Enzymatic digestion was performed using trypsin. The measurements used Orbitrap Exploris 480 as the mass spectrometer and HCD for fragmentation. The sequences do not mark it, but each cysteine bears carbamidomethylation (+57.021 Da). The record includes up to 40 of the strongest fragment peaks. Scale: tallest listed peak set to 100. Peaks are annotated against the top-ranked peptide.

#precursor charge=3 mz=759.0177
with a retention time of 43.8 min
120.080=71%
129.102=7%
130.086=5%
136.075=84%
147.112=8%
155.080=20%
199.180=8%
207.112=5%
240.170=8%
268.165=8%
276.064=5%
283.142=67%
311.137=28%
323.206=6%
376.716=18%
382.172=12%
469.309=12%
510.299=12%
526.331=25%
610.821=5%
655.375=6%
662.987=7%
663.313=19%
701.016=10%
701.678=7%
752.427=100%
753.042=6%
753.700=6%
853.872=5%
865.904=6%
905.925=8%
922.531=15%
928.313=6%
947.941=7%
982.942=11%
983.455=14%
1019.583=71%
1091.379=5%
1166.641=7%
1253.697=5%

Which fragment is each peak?
y1 = 147.112; y4 = 469.309; y5 = 526.331; y6 = 655.375; y7 = 752.427; y7++ = 376.716; y9 = 922.531; y10 = 1019.583; y10++ = 510.299; y11 = 1166.641; y12 = 1253.697; y16++ = 865.904; y18++ = 982.942; b2 = 311.137; b3 = 382.172; y1-H2O = 129.102; y1-NH3 = 130.086; b9-H2O = 1091.379; a2 = 283.142; internal PG = 155.080; internal PGI = 268.165; internal DC = 276.064; internal PPK = 323.206; imm(F) = 120.080; imm(Y) = 136.075

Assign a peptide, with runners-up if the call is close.
* YFAYDCDSSFPGIPEGPPKK (prob. 0.99)

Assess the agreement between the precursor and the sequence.
theoretical_mz=759.0174; error=+0.4 ppm.